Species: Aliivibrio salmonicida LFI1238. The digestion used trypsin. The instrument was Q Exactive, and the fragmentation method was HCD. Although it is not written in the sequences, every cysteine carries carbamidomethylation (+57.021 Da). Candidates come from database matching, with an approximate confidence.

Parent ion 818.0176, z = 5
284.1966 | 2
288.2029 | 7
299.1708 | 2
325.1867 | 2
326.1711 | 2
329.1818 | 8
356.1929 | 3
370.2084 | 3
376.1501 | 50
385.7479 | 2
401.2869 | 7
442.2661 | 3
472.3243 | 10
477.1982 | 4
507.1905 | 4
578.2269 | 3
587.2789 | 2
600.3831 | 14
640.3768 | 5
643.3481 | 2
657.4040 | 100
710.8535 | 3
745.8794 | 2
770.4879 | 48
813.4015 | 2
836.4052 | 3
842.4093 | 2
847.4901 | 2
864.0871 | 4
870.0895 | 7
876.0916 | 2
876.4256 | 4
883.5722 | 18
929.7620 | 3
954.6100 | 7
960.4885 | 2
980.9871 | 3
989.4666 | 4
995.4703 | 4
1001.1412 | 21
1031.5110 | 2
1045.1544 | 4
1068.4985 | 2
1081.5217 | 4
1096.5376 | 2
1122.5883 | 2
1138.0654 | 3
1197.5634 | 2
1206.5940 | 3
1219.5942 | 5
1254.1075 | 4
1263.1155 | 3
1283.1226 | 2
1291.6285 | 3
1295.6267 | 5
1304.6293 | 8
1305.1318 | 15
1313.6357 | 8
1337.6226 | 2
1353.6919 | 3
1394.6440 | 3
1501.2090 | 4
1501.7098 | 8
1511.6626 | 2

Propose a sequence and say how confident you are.
TLNLQNTHFANVHGLDRDDLYSTPYDMALIGQALIR (99%)

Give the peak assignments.
657.4040: y_6; 376.1501: internal PYD; 770.4879: y_7; 1001.1412: b_26+++; 883.5722: y_8; 1305.1318: b_23-NH3++; 600.3831: y_5; 472.3243: y_4; 1501.7098: b_26++ isotope; 329.1818: b_3; 1313.6357: b_23++; 401.2869: y_3; 288.2029: y_2; 954.6100: y_9; 1219.5942: b_21++; 640.3768: y_6-NH3; 477.1982: internal TPYD; 1254.1075: b_22-H2O++; 876.4256: b_23+++ isotope; 1501.2090: b_26++; 1081.5217: b_19++; 507.1905: internal PYDM; 370.2084: internal IGQA; 1138.0654: b_20++; 1353.6919: b_12; 1263.1155: b_22++; 578.2269: internal PYDMA; 442.2661: b_4; 356.1929: internal NLQ; 813.4015: b_21+++; 1068.4985: b_28+++; 385.7479: y_7++; 876.0916: b_23+++; 745.8794: b_13++; 842.4093: b_22+++; 299.1708: internal IGQ; 284.1966: internal LIG

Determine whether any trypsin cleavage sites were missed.
Cleavage was missed after R17, for a total of 1.

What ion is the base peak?
The m/z 657.4040 peak is y_6, meaning the last 6 residues (GQALIR), charge 1+.

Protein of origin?
serine-type D-Ala-D-Ala carboxypeptidase (dacA, B6EIF6), residues 157 to 192.

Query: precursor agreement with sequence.
Theoretical m/z 818.0159; mass error +2.1 ppm.